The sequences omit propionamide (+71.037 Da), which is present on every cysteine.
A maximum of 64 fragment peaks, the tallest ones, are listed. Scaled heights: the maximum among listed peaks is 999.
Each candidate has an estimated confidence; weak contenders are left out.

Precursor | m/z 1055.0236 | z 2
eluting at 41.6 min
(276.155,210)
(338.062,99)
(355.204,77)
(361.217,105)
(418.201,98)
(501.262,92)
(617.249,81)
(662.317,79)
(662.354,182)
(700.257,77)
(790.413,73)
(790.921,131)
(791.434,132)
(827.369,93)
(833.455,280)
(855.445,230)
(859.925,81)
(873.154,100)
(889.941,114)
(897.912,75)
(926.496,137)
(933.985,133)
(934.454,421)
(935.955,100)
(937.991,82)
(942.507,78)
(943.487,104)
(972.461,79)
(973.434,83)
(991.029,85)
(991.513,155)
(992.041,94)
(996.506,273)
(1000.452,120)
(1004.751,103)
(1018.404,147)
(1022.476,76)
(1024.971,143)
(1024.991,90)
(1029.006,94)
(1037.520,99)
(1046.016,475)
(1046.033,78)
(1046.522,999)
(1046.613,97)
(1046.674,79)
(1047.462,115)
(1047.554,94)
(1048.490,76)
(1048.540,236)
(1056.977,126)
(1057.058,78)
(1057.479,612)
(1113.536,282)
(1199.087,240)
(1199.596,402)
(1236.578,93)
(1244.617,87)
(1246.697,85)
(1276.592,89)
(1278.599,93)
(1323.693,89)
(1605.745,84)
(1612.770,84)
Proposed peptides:
  IEAGQYNSHLYGTSVQSVR - 50%
Precursor neutral mass: 2108.033 Da
Fragment ions: 1046.522 [precursor-NH3^2+] | 1046.016 [precursor-H2O^2+] | 1113.536 [b10] | 833.455 [y8] | 996.506 [y9] | 1000.452 [b9] | 889.941 [y16-NH3^2+] | 361.217 [y3] | 1276.592 [b11] | 662.317 [b6] | 972.461 [a9]

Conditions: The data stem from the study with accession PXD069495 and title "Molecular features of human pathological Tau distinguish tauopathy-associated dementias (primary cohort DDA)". Sample from Homo sapiens. The enzyme used for digestion was trypsin. Instrument of acquisition: timsTOF Pro.